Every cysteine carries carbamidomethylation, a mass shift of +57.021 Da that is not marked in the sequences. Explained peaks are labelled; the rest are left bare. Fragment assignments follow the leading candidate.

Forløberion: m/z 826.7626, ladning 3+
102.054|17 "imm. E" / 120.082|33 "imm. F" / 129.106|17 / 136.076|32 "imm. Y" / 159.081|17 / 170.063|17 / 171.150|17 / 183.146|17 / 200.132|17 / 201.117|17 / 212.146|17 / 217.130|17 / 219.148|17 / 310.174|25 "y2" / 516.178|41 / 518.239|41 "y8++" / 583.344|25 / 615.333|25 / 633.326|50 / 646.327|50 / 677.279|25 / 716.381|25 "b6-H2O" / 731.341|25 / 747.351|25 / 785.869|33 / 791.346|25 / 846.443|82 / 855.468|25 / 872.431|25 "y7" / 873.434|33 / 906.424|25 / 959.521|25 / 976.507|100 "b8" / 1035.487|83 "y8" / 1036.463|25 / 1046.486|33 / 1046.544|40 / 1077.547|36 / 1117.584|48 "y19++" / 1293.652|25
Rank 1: LMVKDFLEPLSGLYTCTLSYK [90%]
Mods: only the fixed ones; Formula: C114H180N24O33S2; Theoretical neutral mass: 2477.2586 Da; Precursor error: +3.0 ppm; Bonds covered: 5 of 20; From protein: Zona pellucida binding protein 2 (ZPBP2, A0A8D0WSY1); Protein positions: 93-113; Organism: Sus scrofa; Residues the ladder does not order: L1-M2, V3-E8, P9-L13, T15-S19, Y20-K21

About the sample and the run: Organism(s): Sus scrofa domesticus. The study compares the proteome of fresh and frozen-thawed boar spermatozoa taken from the cauda epididymis and from the ejaculate of the same boars, which differ in how well they survive freezing. Four sperm sources (fresh and frozen-thawed, epididymal and ejaculated) were quantified by SWATH with three technical replicates each. Sperm pellets extracted in urea/thiourea/CHAPS buffer, cleaned by 1D SDS-PAGE, in-gel trypsin digestion; nanoLC C18 180 min gradient on TripleTOF 5600, data-dependent acquisition for the spectral library and SWATH for quantification. Conditions of this sample: material: spermatozoa. The enzyme used for digestion was trypsin. Measured on TripleTOF 5600.